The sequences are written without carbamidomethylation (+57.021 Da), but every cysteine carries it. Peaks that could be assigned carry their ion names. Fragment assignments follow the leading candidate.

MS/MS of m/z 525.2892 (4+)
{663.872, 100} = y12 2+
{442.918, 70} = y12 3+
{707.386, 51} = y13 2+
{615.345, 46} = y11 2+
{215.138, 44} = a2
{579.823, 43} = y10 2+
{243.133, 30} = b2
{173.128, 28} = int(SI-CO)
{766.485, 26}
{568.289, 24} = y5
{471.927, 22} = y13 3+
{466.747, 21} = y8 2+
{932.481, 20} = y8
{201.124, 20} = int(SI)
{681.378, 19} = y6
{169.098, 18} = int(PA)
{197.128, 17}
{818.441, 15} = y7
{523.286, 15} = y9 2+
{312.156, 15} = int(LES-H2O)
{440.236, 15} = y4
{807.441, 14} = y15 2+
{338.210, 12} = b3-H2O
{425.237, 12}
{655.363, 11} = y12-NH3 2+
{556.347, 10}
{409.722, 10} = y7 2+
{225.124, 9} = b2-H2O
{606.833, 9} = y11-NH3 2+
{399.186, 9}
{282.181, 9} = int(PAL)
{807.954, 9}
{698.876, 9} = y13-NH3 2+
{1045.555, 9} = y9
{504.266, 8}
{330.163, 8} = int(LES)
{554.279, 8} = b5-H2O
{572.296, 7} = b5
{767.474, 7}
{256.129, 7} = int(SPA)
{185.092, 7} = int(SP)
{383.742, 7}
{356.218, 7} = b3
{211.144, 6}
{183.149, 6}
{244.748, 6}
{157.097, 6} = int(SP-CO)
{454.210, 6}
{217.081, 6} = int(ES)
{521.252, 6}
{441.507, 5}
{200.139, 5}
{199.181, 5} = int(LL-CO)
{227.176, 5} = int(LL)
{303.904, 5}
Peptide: ELLESISPALLNHLQGHAR
Posterior probability: 99%
Error: -2.6 ppm; Share of listed intensity explained: 84%; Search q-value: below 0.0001; Order not fixed by the main ion series: E1-L2, G16-R19

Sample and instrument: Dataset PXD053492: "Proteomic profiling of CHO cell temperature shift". The sample analysed here came from Cricetulus griseus. Conditions of this sample: strain: CHO-K1 (monoclonal antibody producing); material: cells; medium: SFM-II; treatment: 37 °C (no shift). The sample was digested using trypsin. Spectra from Orbitrap Eclipse, fragmentation method HCD.